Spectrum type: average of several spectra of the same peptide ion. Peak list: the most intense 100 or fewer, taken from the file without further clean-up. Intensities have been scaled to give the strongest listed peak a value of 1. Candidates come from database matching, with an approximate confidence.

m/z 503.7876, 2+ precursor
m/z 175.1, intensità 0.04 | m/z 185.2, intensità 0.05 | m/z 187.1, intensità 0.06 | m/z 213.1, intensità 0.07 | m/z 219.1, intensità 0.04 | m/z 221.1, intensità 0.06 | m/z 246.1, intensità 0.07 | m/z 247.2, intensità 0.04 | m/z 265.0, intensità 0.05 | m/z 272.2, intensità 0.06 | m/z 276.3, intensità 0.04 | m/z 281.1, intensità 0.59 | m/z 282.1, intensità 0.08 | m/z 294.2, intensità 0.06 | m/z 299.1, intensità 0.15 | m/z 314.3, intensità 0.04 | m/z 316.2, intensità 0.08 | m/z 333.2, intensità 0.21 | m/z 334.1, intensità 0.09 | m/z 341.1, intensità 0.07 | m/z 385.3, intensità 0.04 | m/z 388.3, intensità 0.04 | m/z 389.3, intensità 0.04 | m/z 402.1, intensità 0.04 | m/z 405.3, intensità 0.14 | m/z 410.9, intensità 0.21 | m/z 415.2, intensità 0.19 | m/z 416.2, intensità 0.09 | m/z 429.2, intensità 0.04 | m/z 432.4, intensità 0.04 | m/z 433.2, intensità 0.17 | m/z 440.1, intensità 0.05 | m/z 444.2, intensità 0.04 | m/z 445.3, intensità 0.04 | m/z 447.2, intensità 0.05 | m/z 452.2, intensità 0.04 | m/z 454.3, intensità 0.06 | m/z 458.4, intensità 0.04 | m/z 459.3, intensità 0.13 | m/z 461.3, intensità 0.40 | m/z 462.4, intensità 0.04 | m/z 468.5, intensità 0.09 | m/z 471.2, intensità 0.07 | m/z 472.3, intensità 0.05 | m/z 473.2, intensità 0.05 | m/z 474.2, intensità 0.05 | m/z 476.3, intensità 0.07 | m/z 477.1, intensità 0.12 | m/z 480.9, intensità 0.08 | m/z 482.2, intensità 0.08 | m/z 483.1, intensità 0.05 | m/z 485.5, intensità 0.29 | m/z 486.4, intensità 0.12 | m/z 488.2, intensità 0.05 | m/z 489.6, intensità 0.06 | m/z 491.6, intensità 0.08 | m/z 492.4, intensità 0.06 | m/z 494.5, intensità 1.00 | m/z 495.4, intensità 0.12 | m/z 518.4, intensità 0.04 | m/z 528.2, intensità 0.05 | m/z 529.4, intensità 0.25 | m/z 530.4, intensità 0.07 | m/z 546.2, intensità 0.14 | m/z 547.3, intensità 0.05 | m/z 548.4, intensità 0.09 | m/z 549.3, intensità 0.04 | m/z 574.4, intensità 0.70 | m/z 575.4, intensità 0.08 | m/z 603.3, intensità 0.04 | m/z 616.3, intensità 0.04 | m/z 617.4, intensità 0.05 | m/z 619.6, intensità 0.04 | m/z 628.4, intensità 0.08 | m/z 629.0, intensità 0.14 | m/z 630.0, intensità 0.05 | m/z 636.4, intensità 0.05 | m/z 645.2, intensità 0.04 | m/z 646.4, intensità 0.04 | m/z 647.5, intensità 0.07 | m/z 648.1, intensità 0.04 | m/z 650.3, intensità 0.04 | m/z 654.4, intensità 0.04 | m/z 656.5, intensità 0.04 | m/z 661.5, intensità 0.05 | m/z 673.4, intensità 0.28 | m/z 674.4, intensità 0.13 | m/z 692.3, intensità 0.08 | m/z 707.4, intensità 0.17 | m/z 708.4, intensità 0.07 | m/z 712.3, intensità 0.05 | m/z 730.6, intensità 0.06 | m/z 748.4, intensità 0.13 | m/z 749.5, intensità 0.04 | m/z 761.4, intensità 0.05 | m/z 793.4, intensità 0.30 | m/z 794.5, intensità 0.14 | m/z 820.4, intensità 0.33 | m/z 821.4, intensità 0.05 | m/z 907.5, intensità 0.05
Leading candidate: VSFVIQSAR (0.99)
PTMs: none
Chemical formula: C45H75N13O13
Calculated monoisotopic mass: 1005.5607 Da
Explained intensity: 42%
Residues whose order the peaks leave open: none
Ion assignments: y1 175.1, b2 187.1, y2 246.1, b3-H2O or y3-NH3 316.2, y3 333.2, a4 405.3, y7++ 410.9, b4-H2O 415.2, b4 433.2, y4-NH3 444.2, y4 461.3, y4 iso1 462.4, precursor-H2O++ 494.5, b5 546.2, b5 iso1 547.3, y5 574.4, y5 iso1 575.4, y6 673.4, b6 674.4, b7 761.4, y7 820.4, y7 iso1 821.4, y8 907.5

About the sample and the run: organism=Schizosaccharomyces pombe. Fragmentation | CID. Fragment tolerance: 0.5 m/z.